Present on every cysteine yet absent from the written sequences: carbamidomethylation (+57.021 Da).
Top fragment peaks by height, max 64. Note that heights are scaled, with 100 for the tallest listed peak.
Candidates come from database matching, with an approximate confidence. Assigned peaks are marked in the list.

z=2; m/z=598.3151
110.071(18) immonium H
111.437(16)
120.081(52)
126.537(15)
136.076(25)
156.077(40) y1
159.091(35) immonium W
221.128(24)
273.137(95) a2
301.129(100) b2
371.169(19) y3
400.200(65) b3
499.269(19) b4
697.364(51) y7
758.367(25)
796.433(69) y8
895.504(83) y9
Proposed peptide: NWVVVGGLNTH (99%)
Molecular formula: C54H82N16O15
Calculated mass: 1194.6146 Da
Mass error: +0.9 ppm
Bonds covered: 5 of 10
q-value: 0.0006
Source protein: Large ribosomal subunit protein uL24m (MRPL24, Q96A35)
Location: 84-94
Measured neutral mass: 1194.616 Da
Peptide ends: one end was not made by the enzyme
Residues whose order the peaks leave open: N1-W2, V5-L8, N9-T10

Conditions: Material from Homo sapiens was analysed. Recorded for this sample: strain: HEK293T; material: cell lysate immunoprecipitate; genotype: overexpression of tagged ZMYND8, ubiquitin and SPOP. The proteins underwent trypsin digestion. The mass spectrometer used for acquisition was LTQ Orbitrap Elite. Note that fragments of known charge are reported as if singly charged.